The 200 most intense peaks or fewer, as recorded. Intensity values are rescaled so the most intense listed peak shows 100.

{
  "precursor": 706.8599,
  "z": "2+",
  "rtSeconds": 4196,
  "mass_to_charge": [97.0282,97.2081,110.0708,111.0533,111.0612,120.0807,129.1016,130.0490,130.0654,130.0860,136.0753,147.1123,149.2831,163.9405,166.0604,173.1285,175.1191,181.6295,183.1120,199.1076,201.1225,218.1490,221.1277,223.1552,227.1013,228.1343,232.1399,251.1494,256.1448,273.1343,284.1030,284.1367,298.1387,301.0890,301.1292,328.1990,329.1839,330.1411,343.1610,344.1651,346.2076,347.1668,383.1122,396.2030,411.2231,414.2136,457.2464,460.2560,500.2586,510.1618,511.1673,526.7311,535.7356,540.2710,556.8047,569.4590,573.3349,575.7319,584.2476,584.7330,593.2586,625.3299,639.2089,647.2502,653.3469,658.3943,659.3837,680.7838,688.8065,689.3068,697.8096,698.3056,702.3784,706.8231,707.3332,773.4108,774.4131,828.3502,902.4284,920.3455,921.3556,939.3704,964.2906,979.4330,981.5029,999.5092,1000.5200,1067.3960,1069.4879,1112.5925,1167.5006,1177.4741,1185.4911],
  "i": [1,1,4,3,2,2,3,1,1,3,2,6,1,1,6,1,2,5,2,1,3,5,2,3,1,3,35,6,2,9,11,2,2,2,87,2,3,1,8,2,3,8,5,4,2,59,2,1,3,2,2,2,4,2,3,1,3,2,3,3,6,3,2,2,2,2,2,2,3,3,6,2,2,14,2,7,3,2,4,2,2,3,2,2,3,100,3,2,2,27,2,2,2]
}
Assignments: 999.51 y9; 301.13 b2; 414.21 b3; 232.14 y2; 1112.59 y10; 273.13 a2; 347.17 y3; 773.41 y7; 251.15 internal HL; 396.20 b3-18; 110.07 immonium H; 625.33 y11^2; 500.26 y9^2; 573.33 y5; 223.16 internal HL-28; 1000.52 y9+i; 556.80 y10^2; 774.41 y7+i; 981.50 y9-18; 653.35 internal PEAELL; 702.38 y6; 298.14 internal PEA; 136.08 immonium Y; 175.12 y1; 411.22 internal LPEA; 330.14 y3-17; 460.26 y4; 227.10 internal PE; 199.11 internal PE-28
ID: YHLPEAELLN[Deamidated]GR (confidence 0.99)
Elemental formula: C63H97N17O20
Error: -3.1 ppm
Neutral mass: 1411.705 Da
Residues whose order the peaks leave open: P4-E5

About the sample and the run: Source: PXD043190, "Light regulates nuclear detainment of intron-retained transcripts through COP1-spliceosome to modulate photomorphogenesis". This one is from Arabidopsis thaliana. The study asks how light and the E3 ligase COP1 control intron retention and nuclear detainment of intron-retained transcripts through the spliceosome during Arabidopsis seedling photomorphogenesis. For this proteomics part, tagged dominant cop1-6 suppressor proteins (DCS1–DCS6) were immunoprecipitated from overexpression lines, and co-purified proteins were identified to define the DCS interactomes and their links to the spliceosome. enzyme=trypsin. The fragmentation method was HCD, and the measurements were made on Orbitrap Fusion.